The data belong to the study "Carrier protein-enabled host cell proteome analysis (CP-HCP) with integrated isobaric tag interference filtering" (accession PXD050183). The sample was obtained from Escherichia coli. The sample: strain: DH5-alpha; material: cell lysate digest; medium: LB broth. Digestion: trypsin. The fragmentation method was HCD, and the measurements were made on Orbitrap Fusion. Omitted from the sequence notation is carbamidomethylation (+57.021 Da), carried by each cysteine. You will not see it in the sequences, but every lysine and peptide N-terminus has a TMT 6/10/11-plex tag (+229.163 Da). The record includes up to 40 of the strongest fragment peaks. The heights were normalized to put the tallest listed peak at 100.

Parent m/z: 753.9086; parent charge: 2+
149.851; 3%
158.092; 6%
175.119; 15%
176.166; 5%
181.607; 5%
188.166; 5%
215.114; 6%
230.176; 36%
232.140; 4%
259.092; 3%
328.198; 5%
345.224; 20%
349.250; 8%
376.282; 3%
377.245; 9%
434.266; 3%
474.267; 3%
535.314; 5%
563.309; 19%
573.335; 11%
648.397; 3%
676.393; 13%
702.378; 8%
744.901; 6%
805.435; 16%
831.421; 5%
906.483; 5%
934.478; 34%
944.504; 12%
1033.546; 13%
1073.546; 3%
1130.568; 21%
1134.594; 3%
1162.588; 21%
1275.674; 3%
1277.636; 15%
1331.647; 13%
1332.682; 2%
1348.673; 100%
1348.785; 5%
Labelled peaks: {"y1": 175.119, "y2": 232.140, "y3": 345.224, "y4": 474.267, "y5": 573.335, "y6": 702.378, "y7": 831.421, "y8": 944.504, "y9": 1073.546, "y10": 1130.568, "b1": 377.245, "b2": 434.266, "b3": 563.309, "b4": 676.393, "b5": 805.435, "b6": 934.478, "b7": 1033.546, "b8": 1162.588, "b9": 1275.674, "b10": 1332.682, "y1-NH3": 158.092, "y2-NH3": 215.114, "y3-NH3": 328.198, "a1": 349.250, "a3": 535.314, "a6": 906.483, "a8": 1134.594, "parent-H2O^2+": 744.901, "int(EE)": 259.092}
First choice: FGEIEEVELGR
ID confidence: high, 99%
PTMs: only the fixed ones | Elemental formula: C64[13C]4H108N15[15N]O22 | Theoretical neutral mass: 1505.7929 Da | Error: +6.5 ppm | Explained intensity: 60% | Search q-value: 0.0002 | Taxon: Escherichia coli | Residues the ladder does not order: none